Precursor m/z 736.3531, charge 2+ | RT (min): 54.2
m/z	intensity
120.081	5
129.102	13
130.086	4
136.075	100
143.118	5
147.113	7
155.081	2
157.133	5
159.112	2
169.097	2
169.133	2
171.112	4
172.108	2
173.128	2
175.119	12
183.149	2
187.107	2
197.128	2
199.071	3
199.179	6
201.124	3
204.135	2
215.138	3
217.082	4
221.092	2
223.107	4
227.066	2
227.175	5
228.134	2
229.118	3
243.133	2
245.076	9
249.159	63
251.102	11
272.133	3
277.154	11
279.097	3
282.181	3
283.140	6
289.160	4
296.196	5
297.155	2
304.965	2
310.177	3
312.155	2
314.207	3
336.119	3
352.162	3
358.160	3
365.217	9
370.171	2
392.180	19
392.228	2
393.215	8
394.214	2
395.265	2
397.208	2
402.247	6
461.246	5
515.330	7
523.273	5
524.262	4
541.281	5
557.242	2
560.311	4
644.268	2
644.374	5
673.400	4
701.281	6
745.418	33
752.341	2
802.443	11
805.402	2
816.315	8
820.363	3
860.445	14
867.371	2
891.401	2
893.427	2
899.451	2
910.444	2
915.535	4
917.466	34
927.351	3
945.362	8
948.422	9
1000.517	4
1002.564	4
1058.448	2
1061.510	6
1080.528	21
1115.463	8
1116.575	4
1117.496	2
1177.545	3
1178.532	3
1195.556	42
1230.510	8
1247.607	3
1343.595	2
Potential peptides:
#1 YIDYGN[Deamidated]TEILNR, 99%
PTMs: deamidation on N6
Cleavages seen: 10 of 11
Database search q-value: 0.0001
Taxon: Mus musculus
Stretches of unproven order: Y1-I2
Interpreted peaks: y1 at 175.119 | y2 at 289.160 | y3 at 402.247 | y4 at 515.330 | y5 at 644.374 | y6 at 745.418 | y7 at 860.445 | y8 at 917.466 | y9 at 1080.528 | y10 at 1195.556 | b2 at 277.154 | b3 at 392.180 | y2-NH3 at 272.133 | y8-H2O at 899.451 | y10-H2O at 1177.545 | y10-NH3 at 1178.532 | a2 at 249.159 | int(N[Deamidated]T-H2O) at 199.071 | int(IL-CO) at 199.179 | int(ID-CO) at 201.124 | int(EI-CO) at 215.138 | int(N[Deamidated]T) at 217.082 | int(YG) at 221.092 | int(IL) at 227.175 | int(LN) at 228.134 | int(ID) at 229.118 | int(EI) at 243.133 | int(DY-CO) at 251.102 | int(DY) at 279.097 | int(DYG) at 336.119 | imm Y at 136.075

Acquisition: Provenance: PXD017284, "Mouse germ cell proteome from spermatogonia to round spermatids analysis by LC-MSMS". organism=Mus musculus. Conditions of this sample: material: male germ cells; time: round spermatids; fraction: fraction 1. Enzyme used for proteolysis: trypsin. Recorded with HCD fragmentation (instrument: Q Exactive HF).